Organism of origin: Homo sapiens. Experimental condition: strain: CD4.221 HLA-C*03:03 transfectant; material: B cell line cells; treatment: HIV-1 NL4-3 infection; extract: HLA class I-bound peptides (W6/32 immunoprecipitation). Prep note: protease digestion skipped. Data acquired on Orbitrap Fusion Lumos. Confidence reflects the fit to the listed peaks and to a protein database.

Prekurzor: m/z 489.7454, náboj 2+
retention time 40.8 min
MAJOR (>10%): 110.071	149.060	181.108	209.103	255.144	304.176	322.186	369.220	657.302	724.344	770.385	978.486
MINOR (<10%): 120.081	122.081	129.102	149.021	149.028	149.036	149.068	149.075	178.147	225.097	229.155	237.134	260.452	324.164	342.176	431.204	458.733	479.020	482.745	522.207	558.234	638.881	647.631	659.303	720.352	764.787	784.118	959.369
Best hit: HAIPSMSHV
Posterior probability: 99%
Modified residues: none
Chemical formula: C42H67N13O12S
Calculated mass: 977.4753 Da
Mass error: +1.0 ppm
Protein: Aprataxin (APTX, Q7Z2E3)
Position in protein: 265-273
Precursor neutral mass: 977.476 Da
Assigned peaks: y2 (255.144) | y3 (342.176) | y6 (657.302) | y7 (770.385) | b2 (209.103) | b3 (322.186) | b7 (724.344) | b8^2+ (431.204) | y2-H2O (237.134) | y3-H2O (324.164) | b3-H2O (304.176) | a2 (181.108) | p (978.486) | SH internal (225.097) | Imm-H (110.071)